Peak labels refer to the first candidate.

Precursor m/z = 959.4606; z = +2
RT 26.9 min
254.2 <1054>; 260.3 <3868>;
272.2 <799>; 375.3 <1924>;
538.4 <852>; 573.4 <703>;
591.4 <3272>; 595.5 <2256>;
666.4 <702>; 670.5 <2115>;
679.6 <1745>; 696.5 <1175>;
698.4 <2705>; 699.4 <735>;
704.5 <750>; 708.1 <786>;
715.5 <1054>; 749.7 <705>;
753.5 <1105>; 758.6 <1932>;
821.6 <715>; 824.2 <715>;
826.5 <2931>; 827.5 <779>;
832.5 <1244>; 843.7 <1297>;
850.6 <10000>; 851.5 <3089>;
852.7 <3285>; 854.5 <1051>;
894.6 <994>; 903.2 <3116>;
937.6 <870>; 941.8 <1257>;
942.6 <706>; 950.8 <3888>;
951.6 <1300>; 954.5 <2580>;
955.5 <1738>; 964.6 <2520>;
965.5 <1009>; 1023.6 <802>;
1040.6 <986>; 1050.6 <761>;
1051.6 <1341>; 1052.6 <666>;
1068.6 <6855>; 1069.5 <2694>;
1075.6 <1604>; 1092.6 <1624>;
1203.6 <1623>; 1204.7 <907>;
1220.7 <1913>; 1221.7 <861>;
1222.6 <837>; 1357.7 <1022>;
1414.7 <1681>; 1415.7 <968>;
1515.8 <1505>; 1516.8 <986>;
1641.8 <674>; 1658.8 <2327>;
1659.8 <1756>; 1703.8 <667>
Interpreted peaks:
850.6: y8
1068.6: b10
950.8: prec-H2O²⁺
260.3: y2
852.7: y16²⁺
903.2: y17²⁺
851.5: y8 M+1
826.5: b8
698.4: b7
1069.5: b10 M+1
954.5: b9
964.6: y9
1658.8: b16
595.5: y5
670.5: a7 or y12-H2O²⁺
758.6: y14²⁺
375.3: y3
1220.7: y11
1659.8: b16 M+1
679.6: y12²⁺
955.5: b9 M+1
1414.7: y13
1092.6: y10
1203.6: y11-NH3
1075.6: y10-NH3
1515.8: y14
1051.6: b10-NH3
843.7: y16-H2O²⁺
832.5: y8-H2O
696.5: y6
753.5: y7
254.2: b3-H2O
1357.7: y12
965.5: y9 M+1
1040.6: a10
1516.8: y14 M+1
1415.7: y13 M+1
937.6: b9-NH3
1221.7: y11 M+1
538.4: y4
272.2: b3
708.1: y13²⁺
827.5: b8 M+1
1050.6: b10-H2O
699.4: b7 M+1
824.2: y15²⁺
1641.8: b16-NH3
1703.8: y16
1052.6: b10-NH3 M+1
Proposed peptide: ITGMTGHQQNPGTGYDLK, 99%
Mods: none
Explained intensity: 86%
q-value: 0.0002
Measured neutral mass: 1916.907 Da

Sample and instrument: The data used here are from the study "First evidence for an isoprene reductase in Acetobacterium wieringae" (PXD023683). Sample conditions: organism: enrichment culture (Acetobacterium wieringae and Comamonas sp.); material: cells; medium: H2/bicarbonate minimal medium; treatment: no isoprene; time: 10 days. The proteins were cleaved with trypsin. Note that the data were acquired on Orbitrap Fusion Lumos with HCD fragmentation. The fragment scans are low resolution (about ±0.5 m/z).